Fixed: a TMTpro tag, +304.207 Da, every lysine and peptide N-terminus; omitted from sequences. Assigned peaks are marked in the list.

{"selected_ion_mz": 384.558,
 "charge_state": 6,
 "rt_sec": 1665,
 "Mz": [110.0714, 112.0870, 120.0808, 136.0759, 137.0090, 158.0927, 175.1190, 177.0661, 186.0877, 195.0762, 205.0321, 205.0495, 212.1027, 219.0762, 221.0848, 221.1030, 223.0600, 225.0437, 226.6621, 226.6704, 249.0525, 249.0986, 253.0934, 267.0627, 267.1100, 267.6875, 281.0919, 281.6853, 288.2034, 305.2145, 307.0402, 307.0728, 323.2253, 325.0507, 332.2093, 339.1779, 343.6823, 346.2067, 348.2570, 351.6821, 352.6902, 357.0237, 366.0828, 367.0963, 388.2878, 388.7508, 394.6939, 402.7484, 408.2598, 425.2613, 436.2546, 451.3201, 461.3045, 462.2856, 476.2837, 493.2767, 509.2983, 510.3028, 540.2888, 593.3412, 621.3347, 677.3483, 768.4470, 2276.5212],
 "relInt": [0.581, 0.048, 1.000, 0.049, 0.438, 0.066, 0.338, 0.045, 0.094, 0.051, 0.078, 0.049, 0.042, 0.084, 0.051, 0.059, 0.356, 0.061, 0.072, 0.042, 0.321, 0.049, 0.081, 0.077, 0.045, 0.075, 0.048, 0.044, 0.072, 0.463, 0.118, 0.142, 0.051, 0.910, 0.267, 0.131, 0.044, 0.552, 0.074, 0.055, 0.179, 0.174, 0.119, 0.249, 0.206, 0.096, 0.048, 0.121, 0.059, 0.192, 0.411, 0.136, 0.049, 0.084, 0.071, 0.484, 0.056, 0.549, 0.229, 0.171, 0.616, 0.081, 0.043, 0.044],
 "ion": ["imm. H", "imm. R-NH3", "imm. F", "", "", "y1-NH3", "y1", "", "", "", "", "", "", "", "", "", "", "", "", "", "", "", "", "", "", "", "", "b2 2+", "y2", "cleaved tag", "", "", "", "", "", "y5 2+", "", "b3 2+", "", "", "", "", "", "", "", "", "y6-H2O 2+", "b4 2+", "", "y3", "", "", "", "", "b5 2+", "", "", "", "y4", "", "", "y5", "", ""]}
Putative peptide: RTELFLKEHDHLR (prob. 99%)
Elemental formula: C91[13C]14H170N26[15N]4O27 | Share of listed intensity explained: 35% | Backbone bonds with an ion: 9 of 12 | Protein match: Golgi SNAP receptor complex member 1 (GOSR1, O95249) | Position in protein: 159-171 | Taxon: Homo sapiens

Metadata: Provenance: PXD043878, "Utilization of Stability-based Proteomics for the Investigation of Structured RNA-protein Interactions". Organism(s): Homo sapiens. Sample details: strain: LNCaP; material: nuclear lysate. Enzyme used for proteolysis: trypsin. MS2 spectra: HCD, acquired on Orbitrap Exploris 480.